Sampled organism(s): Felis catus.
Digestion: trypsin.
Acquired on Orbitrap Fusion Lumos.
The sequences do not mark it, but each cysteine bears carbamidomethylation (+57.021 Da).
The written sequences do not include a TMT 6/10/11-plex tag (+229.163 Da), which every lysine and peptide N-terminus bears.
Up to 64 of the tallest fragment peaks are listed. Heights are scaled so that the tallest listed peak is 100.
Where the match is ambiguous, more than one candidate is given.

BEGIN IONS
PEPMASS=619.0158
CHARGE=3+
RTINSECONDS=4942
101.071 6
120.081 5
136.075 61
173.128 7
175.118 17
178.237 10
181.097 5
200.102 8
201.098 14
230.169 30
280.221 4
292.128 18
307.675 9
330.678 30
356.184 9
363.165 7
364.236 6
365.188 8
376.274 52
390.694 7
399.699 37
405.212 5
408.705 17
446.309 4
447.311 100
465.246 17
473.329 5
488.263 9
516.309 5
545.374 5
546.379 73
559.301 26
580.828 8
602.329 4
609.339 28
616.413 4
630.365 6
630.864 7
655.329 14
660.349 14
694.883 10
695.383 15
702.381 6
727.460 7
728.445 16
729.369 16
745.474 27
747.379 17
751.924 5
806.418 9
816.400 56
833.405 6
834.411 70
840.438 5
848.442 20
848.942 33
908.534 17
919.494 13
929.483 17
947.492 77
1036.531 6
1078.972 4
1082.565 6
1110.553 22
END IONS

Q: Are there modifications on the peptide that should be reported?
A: None.

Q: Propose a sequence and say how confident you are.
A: GSNATSSLYQAVAK 99%

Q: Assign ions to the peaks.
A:
  447.31 y2+
  947.49 b8+
  546.38 y3+
  834.41 b7+
  136.08 Y immonium
  816.40 b7-H2O+
  376.27 y1+
  230.17 intact tag
  745.47 y5+
  559.30 b4+
  1110.55 b9+
  292.13 YQ internal
  747.38 b6+
  929.48 b8-H2O+
  908.53 y6+
  729.37 b6-H2O+
  728.45 y5-NH3+
  660.35 b5+
  919.49 a8+
  806.42 a7+
  488.26 b3+
  200.10 QA internal
  363.17 YQA internal
  1082.57 a9+
  101.07 Q immonium
  405.21 LYQ internal